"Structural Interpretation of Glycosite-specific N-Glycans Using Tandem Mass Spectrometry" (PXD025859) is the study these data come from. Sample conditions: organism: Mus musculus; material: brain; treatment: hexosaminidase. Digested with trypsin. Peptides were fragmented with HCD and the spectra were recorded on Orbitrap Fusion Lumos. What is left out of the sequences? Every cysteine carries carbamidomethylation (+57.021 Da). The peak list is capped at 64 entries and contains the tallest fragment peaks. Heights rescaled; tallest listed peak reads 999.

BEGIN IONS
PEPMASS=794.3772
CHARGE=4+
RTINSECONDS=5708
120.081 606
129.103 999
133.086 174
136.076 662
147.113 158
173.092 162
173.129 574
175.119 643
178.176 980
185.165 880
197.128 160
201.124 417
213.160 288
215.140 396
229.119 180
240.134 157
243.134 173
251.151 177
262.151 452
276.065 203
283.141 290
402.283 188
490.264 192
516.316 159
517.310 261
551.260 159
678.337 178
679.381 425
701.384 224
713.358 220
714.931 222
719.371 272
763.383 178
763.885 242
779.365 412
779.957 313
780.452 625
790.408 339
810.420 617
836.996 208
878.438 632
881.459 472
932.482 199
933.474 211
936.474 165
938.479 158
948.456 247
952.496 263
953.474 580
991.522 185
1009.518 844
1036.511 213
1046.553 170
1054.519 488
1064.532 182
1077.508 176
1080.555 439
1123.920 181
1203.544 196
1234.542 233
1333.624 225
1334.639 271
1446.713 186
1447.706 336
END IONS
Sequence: ESTFGYVHGVSGPVVTACDMAGAAMYELVR (probable)
PTMs: only the fixed ones; Elemental formula: C138H212N36O44S3; Monoisotopic mass: 3173.4620 Da; Mass error: +5.6 ppm; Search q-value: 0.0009
Peak labels: 1009.518 = y9, 136.076 = immonium Y, 175.119 = y1, 810.420 = y6, 120.081 = immonium F, 881.459 = y7, 1080.555 = y10, 679.381 = y5, 952.496 = y8, 1203.544 = b12-18, 1077.508 = b10, 516.316 = y4